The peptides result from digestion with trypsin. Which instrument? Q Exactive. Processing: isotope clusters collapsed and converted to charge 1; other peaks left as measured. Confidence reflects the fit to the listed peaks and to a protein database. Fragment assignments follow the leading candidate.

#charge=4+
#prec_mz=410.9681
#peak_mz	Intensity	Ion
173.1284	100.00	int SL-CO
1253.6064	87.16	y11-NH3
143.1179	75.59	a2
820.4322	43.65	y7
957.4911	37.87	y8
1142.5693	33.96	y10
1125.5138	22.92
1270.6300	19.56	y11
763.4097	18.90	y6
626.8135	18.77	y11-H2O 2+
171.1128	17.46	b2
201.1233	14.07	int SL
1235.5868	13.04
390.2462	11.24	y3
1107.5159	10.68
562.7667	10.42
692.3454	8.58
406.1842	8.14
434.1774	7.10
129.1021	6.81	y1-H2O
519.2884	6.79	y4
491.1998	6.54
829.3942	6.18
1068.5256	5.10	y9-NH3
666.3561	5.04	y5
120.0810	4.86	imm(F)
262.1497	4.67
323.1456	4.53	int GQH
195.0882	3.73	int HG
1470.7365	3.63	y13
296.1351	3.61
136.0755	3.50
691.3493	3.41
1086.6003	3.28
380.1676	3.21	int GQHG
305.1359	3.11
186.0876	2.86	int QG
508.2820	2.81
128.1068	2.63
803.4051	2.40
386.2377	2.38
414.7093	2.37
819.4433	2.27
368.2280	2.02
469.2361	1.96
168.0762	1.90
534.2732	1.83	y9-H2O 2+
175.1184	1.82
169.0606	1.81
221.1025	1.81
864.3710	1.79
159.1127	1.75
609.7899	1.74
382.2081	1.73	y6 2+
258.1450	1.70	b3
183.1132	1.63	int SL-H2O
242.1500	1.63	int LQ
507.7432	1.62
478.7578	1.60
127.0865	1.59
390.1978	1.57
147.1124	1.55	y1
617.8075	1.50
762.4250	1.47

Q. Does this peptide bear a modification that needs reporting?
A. Yes; deamidation on Q12.

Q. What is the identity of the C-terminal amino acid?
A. That is lysine (K).

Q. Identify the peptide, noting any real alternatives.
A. AVSLQGQHGPFQ[+0.9840]SRK (99%)

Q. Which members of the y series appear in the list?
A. y1, y3, y4, y5, y6, y7, y8, y10, y11 and y13.